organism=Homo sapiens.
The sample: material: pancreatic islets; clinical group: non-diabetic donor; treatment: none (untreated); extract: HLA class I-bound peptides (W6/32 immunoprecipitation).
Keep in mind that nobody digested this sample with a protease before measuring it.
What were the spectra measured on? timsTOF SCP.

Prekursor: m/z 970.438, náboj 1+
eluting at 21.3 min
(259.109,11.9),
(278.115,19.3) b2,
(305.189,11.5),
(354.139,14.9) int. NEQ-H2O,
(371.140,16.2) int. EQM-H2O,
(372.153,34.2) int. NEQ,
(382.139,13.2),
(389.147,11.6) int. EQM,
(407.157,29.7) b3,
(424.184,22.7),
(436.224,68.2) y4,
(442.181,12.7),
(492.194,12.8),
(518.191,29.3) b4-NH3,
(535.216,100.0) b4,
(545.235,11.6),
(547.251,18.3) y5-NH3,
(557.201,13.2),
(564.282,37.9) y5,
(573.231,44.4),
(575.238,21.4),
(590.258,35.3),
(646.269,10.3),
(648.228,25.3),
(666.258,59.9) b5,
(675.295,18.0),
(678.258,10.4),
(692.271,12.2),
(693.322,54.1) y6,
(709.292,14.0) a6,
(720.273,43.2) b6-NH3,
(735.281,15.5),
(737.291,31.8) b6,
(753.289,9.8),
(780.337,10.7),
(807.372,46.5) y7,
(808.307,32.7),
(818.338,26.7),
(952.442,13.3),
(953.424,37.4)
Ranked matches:
1) YNEQMASK - 0.99
Chemical formula: C40H63N11O15S
Calculated mass: 969.4226 Da
Share of listed intensity explained: 59%
Bond coverage: 6 of 7
Protein: Thiol S-methyltransferase TMT1A (TMT1A, Q9H8H3)
Residues: 47-54
Protein's organism: Homo sapiens
Precursor neutral mass: 969.431 Da